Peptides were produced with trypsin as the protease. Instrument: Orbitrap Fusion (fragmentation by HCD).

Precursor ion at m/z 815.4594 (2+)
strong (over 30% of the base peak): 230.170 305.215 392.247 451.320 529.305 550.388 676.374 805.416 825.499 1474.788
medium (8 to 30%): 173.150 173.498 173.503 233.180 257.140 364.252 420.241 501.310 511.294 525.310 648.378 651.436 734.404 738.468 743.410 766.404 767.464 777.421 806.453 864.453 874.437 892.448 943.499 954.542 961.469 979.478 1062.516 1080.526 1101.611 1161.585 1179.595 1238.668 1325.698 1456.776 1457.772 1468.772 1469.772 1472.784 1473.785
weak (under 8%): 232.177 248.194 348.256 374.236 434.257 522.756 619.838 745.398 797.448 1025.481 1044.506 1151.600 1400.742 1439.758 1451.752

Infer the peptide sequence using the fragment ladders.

A neutral mass of 1628.904 Da follows from the precursor at m/z 815.4594 with charge 2+.

The y ions, taken from the C-terminus, build up from water plus a proton (19.018):
y1 451.320: +432.302 = K(+304.21)
y2 550.388: +99.068 = V
y3 651.436: +101.048 = T
y4 738.468: +87.032 = S
y5 825.499: +87.031 = S
y6 954.542: +129.043 = E
y7 1101.611: +147.069 = F
y8 1238.668: +137.057 = H
What is left from the last y ion to MH+: 391.24 = S with the terminal +304.21

Take a proton (1.007) as the start and read the b series from the N-terminus:
b1 392.247: +391.240 = S with the terminal +304.21
b2 529.305: +137.058 = H
b3 676.374: +147.069 = F
b4 805.416: +129.042 = E
b5 892.448: +87.032 = S
b6 979.478: +87.030 = S
b7 1080.526: +101.048 = T
b8 1179.595: +99.069 = V
Mass difference, last b ion to MH+ minus H2O: 432.31 = K(+304.21)

The peptide that matches is (tmtpro)-SHFESSTVK(tmtpro), with a calculated mass of 1628.902 Da.

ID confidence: near certain, 99%
Annotation:
intact tag 305.215
a1 364.252
b1 392.247
y1 451.320
a2 501.310
b2-H2O 511.294
b2 529.305
y2 550.388
y8 2+ 619.838
a3 648.378
y3 651.436
b3 676.374
y4 738.468
a4 777.421
b4 805.416
precursor-H2O 2+ 806.453
y5 825.499
a5 864.453
b5-H2O 874.437
b5 892.448
y6 954.542
b6-H2O 961.469
b6 979.478
b7-H2O 1062.516
b7 1080.526
y7 1101.611
a8 1151.600
b8-H2O 1161.585
b8 1179.595
y8 1238.668